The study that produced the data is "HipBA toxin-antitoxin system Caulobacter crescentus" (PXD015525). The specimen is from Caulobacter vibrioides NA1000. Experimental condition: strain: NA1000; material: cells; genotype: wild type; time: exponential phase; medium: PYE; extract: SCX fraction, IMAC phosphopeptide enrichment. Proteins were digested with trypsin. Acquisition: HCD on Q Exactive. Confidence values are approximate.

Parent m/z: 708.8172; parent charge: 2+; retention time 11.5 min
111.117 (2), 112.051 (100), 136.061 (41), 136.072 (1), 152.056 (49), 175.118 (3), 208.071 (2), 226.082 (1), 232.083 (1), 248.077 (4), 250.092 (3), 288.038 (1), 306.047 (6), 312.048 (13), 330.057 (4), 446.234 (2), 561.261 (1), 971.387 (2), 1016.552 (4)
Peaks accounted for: 175.118 is y1 +R, 446.234 is y4 +AAE, 561.261 is y5 +D, 971.387 is b8
Ranked matches:
  RHNFDADDAAER 90%
Calculated mass: 1415.6178 Da | Share of listed intensity explained: 4% | Taxon: Caulobacter vibrioides